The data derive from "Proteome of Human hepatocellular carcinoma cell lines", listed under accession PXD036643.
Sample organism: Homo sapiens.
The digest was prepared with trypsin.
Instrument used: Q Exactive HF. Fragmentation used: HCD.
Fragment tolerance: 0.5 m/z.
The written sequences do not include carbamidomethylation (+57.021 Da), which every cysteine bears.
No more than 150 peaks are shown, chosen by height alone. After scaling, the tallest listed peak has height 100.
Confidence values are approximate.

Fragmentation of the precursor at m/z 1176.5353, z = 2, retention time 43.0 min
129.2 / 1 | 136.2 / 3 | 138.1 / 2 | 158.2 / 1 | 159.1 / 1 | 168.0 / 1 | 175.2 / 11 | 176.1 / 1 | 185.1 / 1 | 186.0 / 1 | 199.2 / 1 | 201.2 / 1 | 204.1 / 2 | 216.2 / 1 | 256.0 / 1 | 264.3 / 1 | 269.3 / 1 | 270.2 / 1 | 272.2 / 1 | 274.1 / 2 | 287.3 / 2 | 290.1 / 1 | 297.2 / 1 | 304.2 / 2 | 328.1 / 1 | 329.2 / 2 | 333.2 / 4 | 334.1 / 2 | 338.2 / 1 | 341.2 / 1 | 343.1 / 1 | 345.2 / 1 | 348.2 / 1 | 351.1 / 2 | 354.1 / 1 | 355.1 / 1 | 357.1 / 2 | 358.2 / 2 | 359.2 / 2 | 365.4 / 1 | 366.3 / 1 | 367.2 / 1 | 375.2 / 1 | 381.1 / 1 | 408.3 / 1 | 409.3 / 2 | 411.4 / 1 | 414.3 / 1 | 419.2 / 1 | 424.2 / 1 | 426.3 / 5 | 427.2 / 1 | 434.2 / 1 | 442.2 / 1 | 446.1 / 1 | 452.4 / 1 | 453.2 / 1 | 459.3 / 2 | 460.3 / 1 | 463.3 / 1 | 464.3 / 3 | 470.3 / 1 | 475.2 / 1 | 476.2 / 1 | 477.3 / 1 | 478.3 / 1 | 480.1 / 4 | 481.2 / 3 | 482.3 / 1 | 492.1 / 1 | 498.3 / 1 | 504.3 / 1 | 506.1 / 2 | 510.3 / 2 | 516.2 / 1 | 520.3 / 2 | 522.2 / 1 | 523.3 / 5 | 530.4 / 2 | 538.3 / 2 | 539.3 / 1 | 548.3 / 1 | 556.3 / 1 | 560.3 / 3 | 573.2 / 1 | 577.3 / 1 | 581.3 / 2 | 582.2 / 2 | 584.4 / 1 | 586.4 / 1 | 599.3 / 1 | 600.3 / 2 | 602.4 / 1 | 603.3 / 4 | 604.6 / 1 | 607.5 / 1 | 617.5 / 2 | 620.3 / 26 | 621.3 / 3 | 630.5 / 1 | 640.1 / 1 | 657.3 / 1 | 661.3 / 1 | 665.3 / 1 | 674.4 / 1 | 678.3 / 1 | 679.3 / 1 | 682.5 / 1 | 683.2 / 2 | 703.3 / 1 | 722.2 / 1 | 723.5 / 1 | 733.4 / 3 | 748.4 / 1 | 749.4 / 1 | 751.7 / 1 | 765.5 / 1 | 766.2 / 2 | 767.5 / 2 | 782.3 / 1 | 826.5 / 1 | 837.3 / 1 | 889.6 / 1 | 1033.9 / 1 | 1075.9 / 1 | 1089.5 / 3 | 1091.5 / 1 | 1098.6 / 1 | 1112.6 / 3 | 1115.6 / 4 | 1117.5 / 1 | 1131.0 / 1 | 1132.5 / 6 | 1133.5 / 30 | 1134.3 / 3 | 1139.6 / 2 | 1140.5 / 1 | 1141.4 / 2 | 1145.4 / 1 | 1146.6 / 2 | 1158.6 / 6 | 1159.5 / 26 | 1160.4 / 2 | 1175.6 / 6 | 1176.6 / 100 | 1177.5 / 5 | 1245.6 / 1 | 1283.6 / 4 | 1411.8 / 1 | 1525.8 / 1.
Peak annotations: {"620.3": "y(6)", "175.2": "y(1)", "523.3": "y(5)", "426.3": "y(4)", "1283.6": "y(13)", "603.3": "y(6)-NH3", "136.2": "imm(Y)", "621.3": "y(6) iso1", "733.4": "y(7)", "329.2": "y(3)", "1139.6": "y(11)", "304.2": "b(3)-H2O", "889.6": "y(9)", "427.2": "y(4) iso1", "159.1": "b(2)", "1525.8": "y(15)", "1140.5": "y(11) iso1"}
Peptide: ASYSSDSENQGSYSGVIPPPPGR
ID confidence: 99%
Elemental formula: C100H150N28O38
Explained intensity: 17%
From protein: RalBP1-associated Eps domain-containing protein 1 (REPS1, Q96D71)
Residues: 114-136
Organism: Homo sapiens
Observed mass: 2351.056 Da
Cleavage: one end was not made by the enzyme